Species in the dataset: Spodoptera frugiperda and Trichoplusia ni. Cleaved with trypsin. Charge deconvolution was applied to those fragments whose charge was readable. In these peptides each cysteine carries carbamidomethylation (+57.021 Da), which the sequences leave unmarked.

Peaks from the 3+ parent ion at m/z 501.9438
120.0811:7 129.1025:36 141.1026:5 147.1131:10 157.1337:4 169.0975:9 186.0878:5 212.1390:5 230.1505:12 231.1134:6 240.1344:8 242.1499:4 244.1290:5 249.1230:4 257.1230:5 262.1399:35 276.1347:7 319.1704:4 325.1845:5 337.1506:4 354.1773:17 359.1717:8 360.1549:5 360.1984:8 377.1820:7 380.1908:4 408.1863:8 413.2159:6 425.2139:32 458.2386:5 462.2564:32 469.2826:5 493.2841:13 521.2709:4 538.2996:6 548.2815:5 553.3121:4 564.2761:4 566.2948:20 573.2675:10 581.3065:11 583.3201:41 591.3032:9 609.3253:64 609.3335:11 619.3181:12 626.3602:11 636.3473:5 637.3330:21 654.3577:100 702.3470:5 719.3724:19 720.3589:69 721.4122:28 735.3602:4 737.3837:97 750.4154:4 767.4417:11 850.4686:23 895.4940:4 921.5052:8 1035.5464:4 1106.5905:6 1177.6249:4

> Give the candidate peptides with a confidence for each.
TKPAANAIQFTVDK
Estimated probability: 0.99

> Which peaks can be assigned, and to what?
147.1131  y1
262.1399  y2
462.2564  y4
609.3253  y5
737.3837  y6
850.4686  y7
921.5052  y8
1035.5464  y9
1106.5905  y10
1177.6249  y11
230.1505  b2
469.2826  b5
583.3201  b6
654.3577  b7
767.4417  b8
895.4940  b9
129.1025  y1-H2O
244.1290  y2-H2O
719.3724  y6-H2O
720.3589  y6-NH3
212.1390  b2-H2O
566.2948  b6-NH3
636.3473  b7-H2O
637.3330  b7-NH3
319.1704  b7-NH3++
750.4154  b8-NH3
626.3602  a7
141.1026  internal-PA-CO
169.0975  internal-PA
186.0878  internal-AN
231.1134  internal-FT-H2O
240.1344  internal-PAA
242.1499  internal-IQ
249.1230  internal-FT
257.1230  internal-AAN
276.1347  internal-QF
354.1773  internal-PAAN
359.1717  internal-QFT-H2O
377.1820  internal-QFT
425.2139  internal-PAANA
538.2996  internal-PAANAI
120.0811  immonium F

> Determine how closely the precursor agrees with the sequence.
Compared with the calculated m/z (501.9437), the error amounts to +0.2 ppm.

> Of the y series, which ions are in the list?
y1, y2, y4, y5, y6, y7, y8, y9, y10 and y11.